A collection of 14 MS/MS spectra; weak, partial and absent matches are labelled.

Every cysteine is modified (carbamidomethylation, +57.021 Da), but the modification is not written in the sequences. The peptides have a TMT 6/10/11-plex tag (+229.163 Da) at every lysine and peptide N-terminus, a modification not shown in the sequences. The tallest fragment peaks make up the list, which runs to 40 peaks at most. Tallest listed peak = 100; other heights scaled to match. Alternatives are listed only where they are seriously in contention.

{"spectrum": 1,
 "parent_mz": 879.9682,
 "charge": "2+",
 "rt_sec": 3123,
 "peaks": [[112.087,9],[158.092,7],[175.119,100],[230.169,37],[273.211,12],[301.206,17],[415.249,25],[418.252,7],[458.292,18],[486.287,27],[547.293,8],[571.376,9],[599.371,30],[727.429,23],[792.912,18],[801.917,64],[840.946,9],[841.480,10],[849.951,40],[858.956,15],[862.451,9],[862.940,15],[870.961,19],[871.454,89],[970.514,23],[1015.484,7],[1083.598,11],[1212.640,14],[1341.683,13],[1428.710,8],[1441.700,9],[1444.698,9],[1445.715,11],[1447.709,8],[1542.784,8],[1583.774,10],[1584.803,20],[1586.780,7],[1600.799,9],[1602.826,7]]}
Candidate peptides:
1. RANALQNELEESR 55%
2. other 45%
Assignments: imm. R-NH3 112.087 | y1-NH3 158.092 | y1 175.119 | intact tag 230.169 | b12 2+ 792.912 | p-H2O 2+ 870.961 | p-NH3 2+ 871.454 | b12 1584.803

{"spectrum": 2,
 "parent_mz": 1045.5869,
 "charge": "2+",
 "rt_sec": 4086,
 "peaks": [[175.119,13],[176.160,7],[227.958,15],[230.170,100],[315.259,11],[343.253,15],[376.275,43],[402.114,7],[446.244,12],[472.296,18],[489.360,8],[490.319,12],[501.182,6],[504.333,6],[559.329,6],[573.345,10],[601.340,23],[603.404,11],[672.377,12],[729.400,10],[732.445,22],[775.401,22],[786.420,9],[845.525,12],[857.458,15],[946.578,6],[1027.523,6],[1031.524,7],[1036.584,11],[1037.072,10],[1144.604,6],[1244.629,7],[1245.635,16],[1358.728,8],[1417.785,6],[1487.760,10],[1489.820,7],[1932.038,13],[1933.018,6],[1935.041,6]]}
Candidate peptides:
1. SELTDQQLTINELK 95%
Theoretical neutral mass: 2089.1672 Da | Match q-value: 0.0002
Assignments: intact tag 230.170 | y1 376.275 | b2 446.244 | y2 489.360 | b3 559.329 | y4 732.445 | b5 775.401 | y5 845.525 | y6 946.578 | b7 1031.524 | p-H2O 2+ 1036.584 | p-NH3 2+ 1037.072 | b8 1144.604 | b10 1358.728
Further peaks fit a co-eluting peptide: LEEAGGATSAQIELNK (2+), giving b2 472.296 | y2 490.319 | b3 601.340 | y3 603.404 | b4 672.377 | b5 729.400 | b6 786.420 | b7 857.458 | b11 1244.629 | y12 1417.785

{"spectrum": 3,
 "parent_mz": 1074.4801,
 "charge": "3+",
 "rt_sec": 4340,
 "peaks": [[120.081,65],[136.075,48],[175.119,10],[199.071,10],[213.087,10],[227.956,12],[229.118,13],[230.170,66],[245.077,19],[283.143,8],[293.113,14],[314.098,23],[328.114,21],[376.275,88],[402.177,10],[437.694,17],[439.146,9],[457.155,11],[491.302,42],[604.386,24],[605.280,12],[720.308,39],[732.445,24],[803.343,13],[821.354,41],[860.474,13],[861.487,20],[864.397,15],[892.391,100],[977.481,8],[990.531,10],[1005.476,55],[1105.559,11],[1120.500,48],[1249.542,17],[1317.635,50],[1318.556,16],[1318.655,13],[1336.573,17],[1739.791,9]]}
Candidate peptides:
1. MEDDTAIDESFYEEPDDEEQLDK 99%
Theoretical neutral mass: 3220.4171 Da | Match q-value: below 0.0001
Assignments: imm. F 120.081 | imm. Y 136.075 | int. PD 213.087 | int. ID 229.118 | intact tag 230.170 | int. ED 245.077 | int. YE 293.113 | int. PDD 328.114 | y1 376.275 | int. EPDD 457.155 | y2 491.302 | y3 604.386 | b3 605.280 | b4 720.308 | y4 732.445 | b5-H2O 803.343 | b5 821.354 | y5 861.487 | a6 864.397 | b6 892.391 | a7 977.481 | y6 990.531 | b7 1005.476 | y7 1105.559 | b8 1120.500 | b9 1249.542 | y9 1317.635 | b10-H2O 1318.556 | b10 1336.573

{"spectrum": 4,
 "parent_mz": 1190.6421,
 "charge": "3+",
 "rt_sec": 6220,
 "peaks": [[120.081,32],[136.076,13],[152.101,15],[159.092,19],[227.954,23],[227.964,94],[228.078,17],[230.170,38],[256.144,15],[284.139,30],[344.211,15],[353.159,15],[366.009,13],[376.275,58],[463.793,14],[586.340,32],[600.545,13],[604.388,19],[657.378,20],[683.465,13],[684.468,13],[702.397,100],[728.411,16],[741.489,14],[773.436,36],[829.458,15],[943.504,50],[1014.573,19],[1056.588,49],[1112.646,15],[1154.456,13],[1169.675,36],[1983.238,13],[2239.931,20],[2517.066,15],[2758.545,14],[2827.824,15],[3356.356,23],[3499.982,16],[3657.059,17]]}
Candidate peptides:
1. NLEAATNIIFSNGLLDPWSGGGVLQAPNDK 90%
Theoretical neutral mass: 3568.8931 Da | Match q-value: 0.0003
Assignments: imm. F 120.081 | imm. W 159.092 | intact tag 230.170 | int. PW-CO 256.144 | int. PW 284.139 | b1 344.211 | y1 376.275 | b3 586.340 | b4 657.378 | y4 702.397 | b5 728.411 | y5 773.436 | b6 829.458 | b7 943.504 | y7 1014.573 | b8 1056.588 | b9 1169.675

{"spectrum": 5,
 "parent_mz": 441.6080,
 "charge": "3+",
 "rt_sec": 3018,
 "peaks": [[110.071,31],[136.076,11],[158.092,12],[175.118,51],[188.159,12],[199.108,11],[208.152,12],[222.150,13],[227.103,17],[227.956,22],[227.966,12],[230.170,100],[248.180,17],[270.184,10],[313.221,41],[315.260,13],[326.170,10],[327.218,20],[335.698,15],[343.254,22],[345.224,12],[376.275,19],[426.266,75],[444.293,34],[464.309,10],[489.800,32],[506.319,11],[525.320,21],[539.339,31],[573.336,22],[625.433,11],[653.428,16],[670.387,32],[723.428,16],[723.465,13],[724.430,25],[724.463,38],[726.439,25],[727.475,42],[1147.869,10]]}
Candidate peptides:
1. RGPLPEVAVR 99%
Theoretical neutral mass: 1321.8033 Da | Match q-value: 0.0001
Assignments: y1-NH3 158.092 | y1 175.118 | b2 2+ 222.150 | intact tag 230.170 | int. PEV 326.170 | b4 2+ 327.218 | y6 2+ 335.698 | y3 345.224 | b2-NH3 426.266 | y4 444.293 | b7 2+ 489.800 | b8 2+ 525.320 | y5 573.336 | a4 625.433 | b4 653.428 | y6 670.387

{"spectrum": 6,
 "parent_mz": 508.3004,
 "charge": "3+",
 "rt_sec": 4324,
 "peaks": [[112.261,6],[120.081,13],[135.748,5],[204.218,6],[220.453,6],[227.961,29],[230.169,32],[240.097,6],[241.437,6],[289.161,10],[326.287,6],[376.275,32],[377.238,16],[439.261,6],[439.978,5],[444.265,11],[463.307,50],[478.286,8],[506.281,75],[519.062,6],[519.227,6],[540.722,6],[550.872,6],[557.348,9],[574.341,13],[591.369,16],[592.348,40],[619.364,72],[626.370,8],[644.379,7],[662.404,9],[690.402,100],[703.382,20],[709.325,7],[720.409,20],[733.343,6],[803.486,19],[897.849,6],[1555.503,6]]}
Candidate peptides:
1. FELALQESK 99%
Theoretical neutral mass: 1521.8808 Da | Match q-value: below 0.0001
Assignments: imm. F 120.081 | intact tag 230.169 | y1 376.275 | b1 377.238 | y2 463.307 | a2 478.286 | b2 506.281 | y3-H2O 574.341 | a3 591.369 | y3 592.348 | b3 619.364 | a4 662.404 | b4 690.402 | y4-NH3 703.382 | y4 720.409 | b5 803.486

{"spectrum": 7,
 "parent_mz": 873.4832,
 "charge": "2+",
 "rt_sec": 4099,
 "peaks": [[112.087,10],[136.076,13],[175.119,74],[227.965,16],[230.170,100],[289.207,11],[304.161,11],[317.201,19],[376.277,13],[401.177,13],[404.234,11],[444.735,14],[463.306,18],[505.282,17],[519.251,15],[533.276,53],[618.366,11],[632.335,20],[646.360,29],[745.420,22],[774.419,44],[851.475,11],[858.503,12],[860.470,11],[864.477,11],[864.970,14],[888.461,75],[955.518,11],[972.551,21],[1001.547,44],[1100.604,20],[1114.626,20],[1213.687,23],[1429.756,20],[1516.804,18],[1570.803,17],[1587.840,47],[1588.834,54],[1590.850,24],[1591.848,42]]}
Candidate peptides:
1. SSELQNIILTNER 99%
Theoretical neutral mass: 1744.9522 Da | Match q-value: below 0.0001
Assignments: imm. R-NH3 112.087 | y1 175.119 | intact tag 230.170 | a1 289.207 | y2 304.161 | b1 317.201 | y3-NH3 401.177 | b2 404.234 | a3 505.282 | y4 519.251 | b3 533.276 | a4 618.366 | y5 632.335 | b4 646.360 | y6 745.420 | b5 774.419 | y7 858.503 | a6 860.470 | p-H2O 2+ 864.477 | p-NH3 2+ 864.970 | b6 888.461 | y8-NH3 955.518 | y8 972.551 | b7 1001.547 | y9 1100.604 | b8 1114.626 | y10 1213.687 | y12 1429.756

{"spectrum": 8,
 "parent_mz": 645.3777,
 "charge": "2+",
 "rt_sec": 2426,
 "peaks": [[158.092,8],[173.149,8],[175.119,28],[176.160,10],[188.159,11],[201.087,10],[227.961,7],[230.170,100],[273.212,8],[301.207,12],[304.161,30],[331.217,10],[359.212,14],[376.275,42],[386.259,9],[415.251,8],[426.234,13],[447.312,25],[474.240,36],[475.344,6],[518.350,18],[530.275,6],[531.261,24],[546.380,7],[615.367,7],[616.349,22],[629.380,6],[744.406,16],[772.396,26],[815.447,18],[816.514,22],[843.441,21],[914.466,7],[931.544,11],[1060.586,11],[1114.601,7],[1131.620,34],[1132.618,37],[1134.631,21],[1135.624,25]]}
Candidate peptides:
1. EDGIQAAK 99%
Theoretical neutral mass: 1288.7393 Da | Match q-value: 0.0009
Assignments: intact tag 230.170 | a1 331.217 | b1 359.212 | y1 376.275 | y2 447.312 | b2 474.240 | y3 518.350 | b3 531.261 | y4-NH3 629.380 | a5 744.406 | b5 772.396 | a6 815.447 | y6 816.514 | b6 843.441 | y7 931.544

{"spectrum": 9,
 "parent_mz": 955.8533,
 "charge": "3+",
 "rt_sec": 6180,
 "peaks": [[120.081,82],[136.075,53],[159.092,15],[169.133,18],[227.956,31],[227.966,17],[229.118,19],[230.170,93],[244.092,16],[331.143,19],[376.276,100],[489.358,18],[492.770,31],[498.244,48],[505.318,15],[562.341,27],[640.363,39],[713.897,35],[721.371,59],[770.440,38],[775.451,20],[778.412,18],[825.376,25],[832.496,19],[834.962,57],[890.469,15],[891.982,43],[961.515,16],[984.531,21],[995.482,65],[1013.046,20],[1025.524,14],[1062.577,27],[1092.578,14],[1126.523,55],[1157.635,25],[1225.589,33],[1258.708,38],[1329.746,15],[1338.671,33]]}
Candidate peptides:
1. TYNCGLGMVLVVAPTEVEDVLK 90%
Theoretical neutral mass: 2864.5433 Da | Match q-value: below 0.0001
Assignments: imm. Y 136.075 | intact tag 230.170 | int. CGL 331.143 | y1 376.276 | y2 489.358 | b5 825.376 | y5 832.496 | b7 995.482 | b8 1126.523 | b9 1225.589 | y9 1258.708 | y10 1329.746 | b10 1338.671

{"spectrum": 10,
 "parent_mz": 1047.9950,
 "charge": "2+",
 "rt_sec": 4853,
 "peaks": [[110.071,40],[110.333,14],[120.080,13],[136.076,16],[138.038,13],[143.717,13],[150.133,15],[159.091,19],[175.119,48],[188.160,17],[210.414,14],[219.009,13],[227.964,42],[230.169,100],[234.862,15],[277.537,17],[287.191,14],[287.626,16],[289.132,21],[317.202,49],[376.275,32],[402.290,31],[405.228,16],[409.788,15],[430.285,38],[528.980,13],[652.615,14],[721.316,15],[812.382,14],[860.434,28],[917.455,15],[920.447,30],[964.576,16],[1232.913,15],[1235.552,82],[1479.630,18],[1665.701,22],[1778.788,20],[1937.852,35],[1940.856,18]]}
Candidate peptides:
1. SIWEDGEESLGEEVMR 99%
Theoretical neutral mass: 2093.9778 Da | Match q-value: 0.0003
Assignments: imm. W 159.091 | y1 175.119 | intact tag 230.169 | y2-NH3 289.132 | b1 317.202 | a2 402.290 | y3 405.228 | b2 430.285 | b5 860.434 | b6 917.455 | y8 920.447 | y11 1235.552 | y13 1479.630 | y14 1665.701 | y15 1778.788

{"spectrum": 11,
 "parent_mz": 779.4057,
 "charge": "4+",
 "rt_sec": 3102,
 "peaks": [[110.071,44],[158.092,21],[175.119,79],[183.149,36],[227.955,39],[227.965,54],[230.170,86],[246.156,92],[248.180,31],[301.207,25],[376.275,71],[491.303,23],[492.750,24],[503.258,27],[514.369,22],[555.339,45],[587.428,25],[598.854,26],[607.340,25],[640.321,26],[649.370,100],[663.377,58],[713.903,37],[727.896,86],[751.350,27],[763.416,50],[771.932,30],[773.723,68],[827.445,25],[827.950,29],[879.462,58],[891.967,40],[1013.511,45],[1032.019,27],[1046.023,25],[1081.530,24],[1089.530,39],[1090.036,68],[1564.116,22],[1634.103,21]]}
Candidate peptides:
1. KAPPEQSEEAQEQDPLTEGTDK 99%
Theoretical neutral mass: 3113.5973 Da | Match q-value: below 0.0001
Assignments: intact tag 230.170 | y2 2+ 246.156 | y1 376.275 | y2 491.303 | b6 2+ 555.339 | b1 587.428 | b7 2+ 598.854 | y4 649.370 | b8 2+ 663.377 | b9 2+ 727.896 | b10 2+ 763.416 | b11 2+ 827.445 | b11 2+ iso1 827.950 | y6 879.462 | b12 2+ 891.967 | b14 2+ 1013.511

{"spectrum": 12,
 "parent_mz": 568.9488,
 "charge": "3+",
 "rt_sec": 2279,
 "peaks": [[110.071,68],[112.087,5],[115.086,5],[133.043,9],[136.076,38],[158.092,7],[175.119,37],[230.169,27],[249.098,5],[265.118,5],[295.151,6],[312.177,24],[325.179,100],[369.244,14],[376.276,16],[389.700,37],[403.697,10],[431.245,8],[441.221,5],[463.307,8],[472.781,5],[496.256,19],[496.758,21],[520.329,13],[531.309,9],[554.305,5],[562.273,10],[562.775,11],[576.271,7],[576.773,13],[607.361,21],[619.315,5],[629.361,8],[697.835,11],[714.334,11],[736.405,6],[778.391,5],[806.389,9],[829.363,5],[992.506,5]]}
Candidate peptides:
1. RPYTEDCLEHR 99%
Theoretical neutral mass: 1703.8252 Da | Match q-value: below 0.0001
Assignments: imm. H 110.071 | imm. R-NH3 112.087 | imm. C(cam) 133.043 | imm. Y 136.076 | y1-NH3 158.092 | y1 175.119 | intact tag 230.169 | y2-NH3 295.151 | y2 312.177 | y3 441.221 | b6 2+ 496.256 | b6 2+ iso1 496.758 | y4 554.305 | b7 2+ 576.271 | b3-NH3 629.361 | y5 714.334 | y6 829.363

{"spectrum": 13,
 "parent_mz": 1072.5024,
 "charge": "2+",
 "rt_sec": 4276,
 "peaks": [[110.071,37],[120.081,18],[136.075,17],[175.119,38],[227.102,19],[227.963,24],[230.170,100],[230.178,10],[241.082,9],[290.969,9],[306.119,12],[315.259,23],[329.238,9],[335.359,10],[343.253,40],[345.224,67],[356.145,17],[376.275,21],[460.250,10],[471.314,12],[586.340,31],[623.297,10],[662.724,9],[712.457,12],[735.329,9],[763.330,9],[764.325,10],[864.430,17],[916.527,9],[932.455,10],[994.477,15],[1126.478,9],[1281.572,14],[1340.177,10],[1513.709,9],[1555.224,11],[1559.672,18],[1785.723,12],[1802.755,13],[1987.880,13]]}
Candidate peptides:
1. IQDYDEFQSAEEDLGR 90%
Theoretical neutral mass: 2142.9908 Da | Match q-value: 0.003
Assignments: imm. F 120.081 | imm. Y 136.075 | y1 175.119 | intact tag 230.170 | a1 315.259 | b1 343.253 | y3 345.224 | y4 460.250 | b2 471.314 | b3 586.340 | b5 864.430

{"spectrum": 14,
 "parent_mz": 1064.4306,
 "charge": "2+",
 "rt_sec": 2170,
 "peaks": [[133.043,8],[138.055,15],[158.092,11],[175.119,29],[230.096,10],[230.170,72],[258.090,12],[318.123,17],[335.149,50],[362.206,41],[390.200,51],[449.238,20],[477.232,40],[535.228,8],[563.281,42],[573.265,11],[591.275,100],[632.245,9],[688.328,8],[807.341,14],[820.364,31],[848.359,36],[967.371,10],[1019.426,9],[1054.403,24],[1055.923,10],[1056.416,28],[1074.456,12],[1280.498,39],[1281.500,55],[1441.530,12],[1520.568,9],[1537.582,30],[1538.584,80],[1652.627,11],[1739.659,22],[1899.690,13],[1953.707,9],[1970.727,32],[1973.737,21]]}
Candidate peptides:
1. CSNPCPESCGTNAECR 99%
Theoretical neutral mass: 2126.8441 Da | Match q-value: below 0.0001
Assignments: imm. C(cam) 133.043 | y1-NH3 158.092 | y1 175.119 | int. PC-CO 230.096 | intact tag 230.170 | int. PC 258.090 | y2-NH3 318.123 | y2 335.149 | a1 362.206 | b1 390.200 | a2 449.238 | b2 477.232 | y4 535.228 | a3 563.281 | b3-H2O 573.265 | b3 591.275 | y5-NH3 632.245 | b4 688.328 | y7 807.341 | a5 820.364 | b5 848.359 | y8 967.371 | y9 1054.403 | p-NH3 2+ 1055.923 | b7 1074.456 | y11 1280.498 | y11 iso1 1281.500 | y13-NH3 1520.568 | y13 1537.582

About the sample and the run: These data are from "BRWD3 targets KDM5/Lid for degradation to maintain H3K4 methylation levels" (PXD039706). organism=Drosophila melanogaster. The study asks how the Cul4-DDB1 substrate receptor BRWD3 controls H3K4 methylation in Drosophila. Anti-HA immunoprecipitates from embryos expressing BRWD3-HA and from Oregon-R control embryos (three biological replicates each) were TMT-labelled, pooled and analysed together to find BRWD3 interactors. The sample: material: embryos; time: 18-24 h after egg laying; extract: anti-HA immunoprecipitation; mixed conditions: BRWD3-HA IP and Oregon-R control IP, 3 replicates each. Digest: trypsin. The fragmentation method was HCD, and the measurements were made on Orbitrap Fusion.